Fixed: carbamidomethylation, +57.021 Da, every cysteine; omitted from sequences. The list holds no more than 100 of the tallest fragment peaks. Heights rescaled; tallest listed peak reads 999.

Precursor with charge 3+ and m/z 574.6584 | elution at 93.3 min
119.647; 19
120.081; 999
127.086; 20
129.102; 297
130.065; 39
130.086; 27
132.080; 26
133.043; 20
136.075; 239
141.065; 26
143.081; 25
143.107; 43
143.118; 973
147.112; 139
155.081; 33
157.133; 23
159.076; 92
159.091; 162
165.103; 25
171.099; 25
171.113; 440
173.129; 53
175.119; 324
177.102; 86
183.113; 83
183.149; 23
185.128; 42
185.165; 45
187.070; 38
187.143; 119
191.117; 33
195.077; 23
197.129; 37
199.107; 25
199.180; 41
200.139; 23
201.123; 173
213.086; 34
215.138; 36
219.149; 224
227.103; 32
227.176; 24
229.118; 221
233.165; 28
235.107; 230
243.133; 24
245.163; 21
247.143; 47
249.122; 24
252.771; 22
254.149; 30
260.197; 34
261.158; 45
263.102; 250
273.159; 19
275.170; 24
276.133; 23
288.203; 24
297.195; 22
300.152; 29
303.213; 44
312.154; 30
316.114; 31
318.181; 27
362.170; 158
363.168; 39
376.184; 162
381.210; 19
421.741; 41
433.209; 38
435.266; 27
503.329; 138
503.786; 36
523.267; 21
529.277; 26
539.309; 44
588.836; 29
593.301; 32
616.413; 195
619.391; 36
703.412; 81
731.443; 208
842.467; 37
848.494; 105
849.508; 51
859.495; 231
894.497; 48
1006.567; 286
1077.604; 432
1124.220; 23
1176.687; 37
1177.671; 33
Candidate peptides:
1. AVIDFVAFQDISIKR 0.99
Mods: none
Formula: C80H128N20O22
Error: +1.3 ppm
Matched intensity: 68%
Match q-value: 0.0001
From protein: Tumor necrosis factor receptor superfamily member 6B (TNFRSF6B, O95407)
Location: 214-228
Stretches of unproven order: A1-V2, I3-F5, S12-I13
Marked peaks:
120.08  immonium F
143.12  a2
171.11  b2
173.13  internal-IS-CO
175.12  y1
183.11  internal-IS-H2O
200.14  y3-NH3++
201.12  internal-IS
219.15  internal-FV-CO
229.12  internal-ID
235.11  internal-DF-CO
247.14  internal-FV
263.10  internal-DF
276.13  internal-FQ
303.21  y2
318.18  internal-FVA
362.17  internal-DFV
376.18  internal-IDF
381.21  b4-H2O
421.74  y7-NH3++
433.21  internal-DFVA
503.33  y4
503.79  y8++
539.31  y9++
588.84  y10++
616.41  y5
731.44  y6
842.47  y7-NH3
859.50  y7
1006.57  y8
1077.60  y9

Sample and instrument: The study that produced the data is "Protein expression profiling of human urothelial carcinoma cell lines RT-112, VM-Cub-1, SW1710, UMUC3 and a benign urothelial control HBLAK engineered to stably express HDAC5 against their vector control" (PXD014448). The specimen is from Homo sapiens. Conditions of this sample: strain: HBLAK; material: cultured cells; genotype: empty vector control; health: benign urothelial; medium: CnT-Prime epithelial culture medium. The proteins had been digested by trypsin. How were the spectra acquired? On Q Exactive, using HCD.